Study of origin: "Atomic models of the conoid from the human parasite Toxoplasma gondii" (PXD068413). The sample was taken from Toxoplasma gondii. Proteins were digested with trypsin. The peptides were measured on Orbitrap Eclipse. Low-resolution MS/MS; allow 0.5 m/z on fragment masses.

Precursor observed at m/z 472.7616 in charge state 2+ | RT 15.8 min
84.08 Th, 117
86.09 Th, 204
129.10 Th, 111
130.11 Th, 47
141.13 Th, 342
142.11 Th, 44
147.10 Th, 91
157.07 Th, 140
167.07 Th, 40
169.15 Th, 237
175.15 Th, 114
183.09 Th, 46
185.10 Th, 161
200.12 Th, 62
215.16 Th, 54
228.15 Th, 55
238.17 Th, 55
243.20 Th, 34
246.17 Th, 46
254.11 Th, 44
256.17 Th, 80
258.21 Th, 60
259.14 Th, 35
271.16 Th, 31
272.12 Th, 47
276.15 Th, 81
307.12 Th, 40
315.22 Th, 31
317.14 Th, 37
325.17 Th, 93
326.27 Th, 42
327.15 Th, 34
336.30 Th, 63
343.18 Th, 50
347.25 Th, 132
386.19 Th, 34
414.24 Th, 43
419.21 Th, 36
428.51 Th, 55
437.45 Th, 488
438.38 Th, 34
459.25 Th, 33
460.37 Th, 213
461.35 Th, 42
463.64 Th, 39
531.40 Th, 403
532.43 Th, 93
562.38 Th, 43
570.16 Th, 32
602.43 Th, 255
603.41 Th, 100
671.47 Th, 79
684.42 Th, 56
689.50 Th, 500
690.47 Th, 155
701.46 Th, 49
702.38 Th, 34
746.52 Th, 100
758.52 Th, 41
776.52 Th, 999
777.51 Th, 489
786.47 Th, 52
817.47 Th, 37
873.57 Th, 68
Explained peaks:
y8 776.52
y7 689.50
y8 isotope 777.51
y9++ 437.45
y5 531.40
a2 141.13
y6 602.43
b2 169.15
y4 460.37
imm L/I 86.09
y7 isotope 690.47
y1-H2O 157.07
y3 347.25
y1 175.15
y6 isotope 603.41
b4-H2O 325.17
y5 isotope 532.43
y2 276.15
b3 256.17
y7-H2O 671.47
y9 873.57
y2-H2O 258.21
b3-H2O 238.17
a3 228.15
b4 343.18
b5 414.24
y4 isotope 461.35
y8-H2O 758.52
a4 315.22
Putative peptide: APSSAALATR
Estimated probability: 0.99
Formula: C39H69N13O14
Precursor mass error: -0.0 ppm
Matched intensity: 75%
Backbone bonds with an ion: 9 of 9
Measured neutral mass: 943.509 Da